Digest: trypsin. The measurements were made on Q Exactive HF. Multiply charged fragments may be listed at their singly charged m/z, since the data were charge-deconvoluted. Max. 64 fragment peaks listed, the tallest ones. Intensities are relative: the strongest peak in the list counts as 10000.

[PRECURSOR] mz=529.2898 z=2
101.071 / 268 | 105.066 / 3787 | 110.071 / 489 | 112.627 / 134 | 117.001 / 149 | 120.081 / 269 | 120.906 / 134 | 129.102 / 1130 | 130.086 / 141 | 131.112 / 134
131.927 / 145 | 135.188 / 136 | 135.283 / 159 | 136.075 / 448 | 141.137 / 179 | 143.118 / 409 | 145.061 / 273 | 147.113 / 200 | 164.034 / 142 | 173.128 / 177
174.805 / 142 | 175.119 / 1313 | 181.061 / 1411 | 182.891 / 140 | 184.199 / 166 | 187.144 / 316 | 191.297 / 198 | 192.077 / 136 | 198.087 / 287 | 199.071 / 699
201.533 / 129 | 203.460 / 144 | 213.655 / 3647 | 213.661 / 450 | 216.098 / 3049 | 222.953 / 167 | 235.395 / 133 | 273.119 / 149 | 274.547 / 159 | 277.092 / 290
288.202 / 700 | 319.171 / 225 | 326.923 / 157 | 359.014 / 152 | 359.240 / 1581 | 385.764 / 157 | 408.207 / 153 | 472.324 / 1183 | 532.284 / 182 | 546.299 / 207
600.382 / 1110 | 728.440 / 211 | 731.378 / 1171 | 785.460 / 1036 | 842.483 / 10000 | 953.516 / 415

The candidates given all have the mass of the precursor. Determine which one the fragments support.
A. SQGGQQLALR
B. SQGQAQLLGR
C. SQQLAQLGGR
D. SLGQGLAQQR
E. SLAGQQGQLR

Choose A, SQGGQQLALR.

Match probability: 99%
Fragment annotation: imm. Q (101.071) | y1 (175.119) | b2-H2O (198.087) | b2-NH3 (199.071) | b2 (216.098) | b3 (273.119) | y2 (288.202) | y3 (359.240) | y4 (472.324) | y5 (600.382) | y6 (728.440) | y7 (785.460) | y8 (842.483) | y9-NH3 (953.516)